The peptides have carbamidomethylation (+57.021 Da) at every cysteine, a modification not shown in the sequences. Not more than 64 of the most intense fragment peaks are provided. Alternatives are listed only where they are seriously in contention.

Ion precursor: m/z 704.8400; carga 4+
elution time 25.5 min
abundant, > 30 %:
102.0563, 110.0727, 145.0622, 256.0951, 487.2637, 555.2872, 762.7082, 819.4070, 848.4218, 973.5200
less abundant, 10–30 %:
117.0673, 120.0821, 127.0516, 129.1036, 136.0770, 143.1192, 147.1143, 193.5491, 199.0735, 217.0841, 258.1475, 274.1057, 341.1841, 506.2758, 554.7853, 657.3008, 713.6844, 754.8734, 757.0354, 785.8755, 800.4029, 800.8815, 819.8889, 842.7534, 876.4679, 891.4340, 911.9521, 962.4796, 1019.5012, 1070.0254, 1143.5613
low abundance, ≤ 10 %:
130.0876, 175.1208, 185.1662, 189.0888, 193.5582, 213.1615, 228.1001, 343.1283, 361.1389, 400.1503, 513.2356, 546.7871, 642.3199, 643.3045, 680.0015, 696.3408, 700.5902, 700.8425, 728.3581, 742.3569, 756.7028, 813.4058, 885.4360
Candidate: GSESGIFTNTKESSSHHPGIAEFPSRG
How sure: 0.80
Lower-ranked matches: GSESGIFTNTKESSSHHGPIAEFPSRG (confidence 0.05)
Two adjacent residues could be the other way round.
Precursor neutral mass: 2815.331 Da
Assignments for the leading candidate: 102.0563 -> E immonium; 110.0727 -> H immonium; 117.0673 -> a2; 120.0821 -> F immonium; 127.0516 -> b2-H2O; 145.0622 -> b2; 189.0888 -> internal SE-CO; 199.0735 -> internal SE-H2O; 217.0841 -> internal SE; 256.0951 -> b3-H2O; 258.1475 -> internal KE; 274.1057 -> b3; 343.1283 -> b4-H2O; 361.1389 -> b4; 400.1503 -> b5-H2O; 513.2356 -> b6-H2O; 680.0015 -> y19^3; 700.5902 -> precursor-NH3^4; 700.8425 -> precursor-NH3^4 M+1; 713.6844 -> y20^3; 762.7082 -> y21^3; 800.4029 -> y22^3; 819.4070 -> y23^3; 848.4218 -> y24^3; 876.4679 -> y8; 891.4340 -> y25^3; 911.9521 -> y17^2; 962.4796 -> y18^2; 1019.5012 -> y19^2; 1070.0254 -> y20^2; 1143.5613 -> y21^2

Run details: The origin of the sample is Homo sapiens. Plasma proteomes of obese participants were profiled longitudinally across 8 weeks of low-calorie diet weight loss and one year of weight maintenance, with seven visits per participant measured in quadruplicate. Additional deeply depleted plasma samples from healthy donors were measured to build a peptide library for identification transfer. Conditions of this sample: material: blood plasma; clinical group: obesity; extract: undepleted plasma digest. Fragmentation used: HCD.